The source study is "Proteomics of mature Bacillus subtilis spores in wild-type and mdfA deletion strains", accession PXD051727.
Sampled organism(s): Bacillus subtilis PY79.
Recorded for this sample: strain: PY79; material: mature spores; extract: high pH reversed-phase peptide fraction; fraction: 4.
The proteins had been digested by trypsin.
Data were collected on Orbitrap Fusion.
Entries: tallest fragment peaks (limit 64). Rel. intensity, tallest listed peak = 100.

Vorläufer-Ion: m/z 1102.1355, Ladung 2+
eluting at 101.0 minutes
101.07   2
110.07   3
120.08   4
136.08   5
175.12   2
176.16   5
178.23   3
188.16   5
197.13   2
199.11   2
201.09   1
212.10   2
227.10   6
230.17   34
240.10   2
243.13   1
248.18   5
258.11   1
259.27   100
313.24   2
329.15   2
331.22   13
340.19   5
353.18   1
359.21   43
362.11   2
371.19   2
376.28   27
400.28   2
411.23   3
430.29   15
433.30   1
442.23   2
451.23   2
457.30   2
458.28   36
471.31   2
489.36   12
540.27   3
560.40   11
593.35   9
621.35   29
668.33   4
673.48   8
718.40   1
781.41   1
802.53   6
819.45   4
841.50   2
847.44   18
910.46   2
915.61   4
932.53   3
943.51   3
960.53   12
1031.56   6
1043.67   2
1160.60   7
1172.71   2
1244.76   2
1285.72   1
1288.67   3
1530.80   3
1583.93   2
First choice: (+229.16)-EVYPELAEQLELAIK(+229.16)
Reliability: 99%
Competing matches: nothing close
Molecular formula: C96[13C]8H169N19[15N]2O30
Precursor mass error: +0.5 ppm
Matched intensity: 69%
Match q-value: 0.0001
Observed mass: 2202.256 Da
Order not fixed by the main ion series: none
Peak identities: 101.07 -> immonium Q | 136.08 -> immonium Y | 199.11 -> internal PE-CO | 201.09 -> internal AE | 227.10 -> internal PE | 230.17 -> tag ion | 240.10 -> internal EQ-H2O | 243.13 -> internal EL | 258.11 -> internal EQ | 329.15 -> internal AEQ | 331.22 -> a1 | 340.19 -> internal PEL | 353.18 -> internal EQL-H2O | 359.21 -> b1 | 371.19 -> internal EQL | 376.28 -> y1 | 411.23 -> internal PELA | 430.29 -> a2 | 442.23 -> internal LAEQ | 458.28 -> b2 | 489.36 -> y2 | 540.27 -> internal PELAE | 560.40 -> y3 | 593.35 -> a3 | 621.35 -> b3 | 668.33 -> internal PELAEQ | 673.48 -> y4 | 718.40 -> b4 | 802.53 -> y5 | 819.45 -> a5 | 847.44 -> b5 | 915.61 -> y6 | 932.53 -> a6 | 960.53 -> b6 | 1031.56 -> b7 | 1043.67 -> y7 | 1160.60 -> b8 | 1172.71 -> y8 | 1288.67 -> b9 | 1530.80 -> b11